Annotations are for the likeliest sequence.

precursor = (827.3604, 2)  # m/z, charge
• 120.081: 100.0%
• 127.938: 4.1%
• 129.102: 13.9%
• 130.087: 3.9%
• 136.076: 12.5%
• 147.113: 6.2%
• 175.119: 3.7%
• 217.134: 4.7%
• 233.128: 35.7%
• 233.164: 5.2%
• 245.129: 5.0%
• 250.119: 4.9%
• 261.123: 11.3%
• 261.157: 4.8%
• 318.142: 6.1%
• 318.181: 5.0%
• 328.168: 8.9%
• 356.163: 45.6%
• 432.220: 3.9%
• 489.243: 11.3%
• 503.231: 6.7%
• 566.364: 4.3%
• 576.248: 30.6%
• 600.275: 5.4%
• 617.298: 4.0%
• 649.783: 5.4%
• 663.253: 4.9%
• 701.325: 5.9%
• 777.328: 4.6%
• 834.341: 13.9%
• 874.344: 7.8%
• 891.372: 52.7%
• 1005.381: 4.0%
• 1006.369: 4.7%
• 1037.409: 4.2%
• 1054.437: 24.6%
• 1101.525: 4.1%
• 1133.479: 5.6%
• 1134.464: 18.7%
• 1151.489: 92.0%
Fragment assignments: imm F = 120.081, y1-H2O = 129.102, y1-NH3 = 130.087, imm Y = 136.076, y1 = 147.113, internal FP-CO = 217.134, internal PY-CO = 233.128, internal FP = 245.129, internal PY = 261.123, y2 = 261.157, y3 = 318.181, a3 = 328.168, b3 = 356.163, y4 = 432.220, y5 = 489.243, b4 = 503.231, y11++ = 576.248, y6 = 617.298, y12++ = 649.783, internal PYGGC(+57.02)Q = 663.253, y7 = 777.328, y8 = 834.341, y9-NH3 = 874.344, y9 = 891.372, b9 = 1037.409, y10 = 1054.437, y11-NH3 = 1134.464, y11 = 1151.489
Possible peptides:
1) C(+39.99)VLFPYGGC(+57.02)QGNGNK | likely

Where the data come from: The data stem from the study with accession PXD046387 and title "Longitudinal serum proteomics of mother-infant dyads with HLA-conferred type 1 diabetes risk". Source organism: Homo sapiens. Conditions of this sample: material: serum; clinical group: HLA-conferred type 1 diabetes risk; time: time of delivery. Protease: trypsin. Spectra from Q Exactive HF, fragmentation method HCD.